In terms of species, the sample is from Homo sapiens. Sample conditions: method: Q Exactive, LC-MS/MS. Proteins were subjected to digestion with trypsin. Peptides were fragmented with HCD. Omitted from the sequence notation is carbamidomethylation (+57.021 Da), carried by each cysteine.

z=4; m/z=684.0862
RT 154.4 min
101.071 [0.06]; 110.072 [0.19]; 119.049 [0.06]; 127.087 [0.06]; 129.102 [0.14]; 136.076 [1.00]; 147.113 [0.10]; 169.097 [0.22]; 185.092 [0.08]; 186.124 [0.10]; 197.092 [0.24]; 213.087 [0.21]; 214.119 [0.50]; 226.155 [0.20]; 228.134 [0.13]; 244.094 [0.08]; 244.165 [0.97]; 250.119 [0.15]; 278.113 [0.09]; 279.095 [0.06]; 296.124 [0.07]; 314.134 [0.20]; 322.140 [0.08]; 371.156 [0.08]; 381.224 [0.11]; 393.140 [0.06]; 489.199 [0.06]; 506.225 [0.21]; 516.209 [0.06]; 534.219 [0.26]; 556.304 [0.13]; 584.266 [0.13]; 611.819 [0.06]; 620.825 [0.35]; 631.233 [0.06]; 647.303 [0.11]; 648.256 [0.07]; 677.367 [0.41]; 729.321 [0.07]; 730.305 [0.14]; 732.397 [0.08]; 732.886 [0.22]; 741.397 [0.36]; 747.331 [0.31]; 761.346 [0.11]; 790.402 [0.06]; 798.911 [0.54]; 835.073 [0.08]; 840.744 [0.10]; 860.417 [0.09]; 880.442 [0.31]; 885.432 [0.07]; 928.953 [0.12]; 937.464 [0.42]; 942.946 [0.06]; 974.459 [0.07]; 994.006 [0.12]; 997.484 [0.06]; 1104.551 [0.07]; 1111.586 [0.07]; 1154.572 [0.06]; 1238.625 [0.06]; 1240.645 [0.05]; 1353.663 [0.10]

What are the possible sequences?
VNPDTGYINYDQLEENARLFHPK, probability 99%

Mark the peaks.
Q immonium 101.07 | H immonium 110.07 | y(1)-H2O 129.10 | Y immonium 136.08 | y(1) 147.11 | PD-CO internal 185.09 | a(2) 186.12 | b(2)-NH3 197.09 | PD internal 213.09 | b(2) 214.12 | y(2)-H2O 226.16 | IN internal 228.13 | DQ internal 244.09 | y(2) 244.17 | NY-CO internal 250.12 | NY internal 278.11 | YD internal 279.10 | PDT-H2O internal 296.12 | PDT internal 314.13 | TGY internal 322.14 | PDTG internal 371.16 | y(3) 381.22 | NYD internal 393.14 | INYD internal 506.23 | PDTGY internal 534.22 | y(9)²⁺ 556.30 | b(6) 584.27 | y(10)-H2O²⁺ 611.82 | y(10)²⁺ 620.83 | PDTGYI internal 647.30 | y(11)²⁺ 677.37 | b(7)-H2O 729.32 | b(7)-NH3 730.31 | y(12)-H2O²⁺ 732.40 | y(12)-NH3²⁺ 732.89 | y(12)²⁺ 741.40 | b(7) 747.33 | y(13)-NH3²⁺ 790.40 | y(13)²⁺ 798.91 | y(21)³⁺ 840.74 | b(8) 860.42 | y(14)²⁺ 880.44 | y(15)-NH3²⁺ 928.95 | y(15)²⁺ 937.46 | b(9) 974.46 | y(16)²⁺ 994.01 | y(19)²⁺ 1154.57 | y(10) 1240.65

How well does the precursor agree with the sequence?
The m/z calculates to 684.0871, so the error is -1.4 ppm.

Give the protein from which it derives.
Serine hydroxymethyltransferase, cytosolic (SHMT1, P34896), residues 174 to 196.

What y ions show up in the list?
y1, y2, y3, y9, y10, y11, y12, y13, y14, y15, y16, y19 and y21.

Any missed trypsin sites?
1, on the C-terminal side of R18.